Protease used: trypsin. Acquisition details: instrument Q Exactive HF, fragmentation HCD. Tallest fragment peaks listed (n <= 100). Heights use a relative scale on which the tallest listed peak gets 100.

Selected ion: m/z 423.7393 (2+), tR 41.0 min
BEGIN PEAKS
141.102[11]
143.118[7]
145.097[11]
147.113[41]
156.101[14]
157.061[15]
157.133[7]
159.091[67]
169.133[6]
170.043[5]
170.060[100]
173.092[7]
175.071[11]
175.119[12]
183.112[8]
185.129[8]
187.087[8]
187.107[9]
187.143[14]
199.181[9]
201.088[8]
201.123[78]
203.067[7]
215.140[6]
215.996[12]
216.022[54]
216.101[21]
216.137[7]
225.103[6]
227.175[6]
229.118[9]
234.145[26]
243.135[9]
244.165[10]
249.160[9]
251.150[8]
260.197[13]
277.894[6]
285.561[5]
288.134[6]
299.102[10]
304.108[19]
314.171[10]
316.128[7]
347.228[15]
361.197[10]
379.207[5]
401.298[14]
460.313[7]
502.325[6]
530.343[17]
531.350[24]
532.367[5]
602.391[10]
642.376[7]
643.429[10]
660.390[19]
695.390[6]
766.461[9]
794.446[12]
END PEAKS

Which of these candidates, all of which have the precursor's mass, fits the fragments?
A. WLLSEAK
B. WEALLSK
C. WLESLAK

Option: B; peptide: WEALLSK. Matched b and y ions stand at 2 for A, 7 for B and 2 for C.

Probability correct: 0.99
Assignments: 147.11 (y1), 159.09 (immonium W), 216.14 (y2-H2O), 234.15 (y2), 288.13 (a2), 314.17 (int(EAL)), 316.13 (b2), 347.23 (y3), 460.31 (y4), 531.35 (y5), 642.38 (y6-H2O), 660.39 (y6)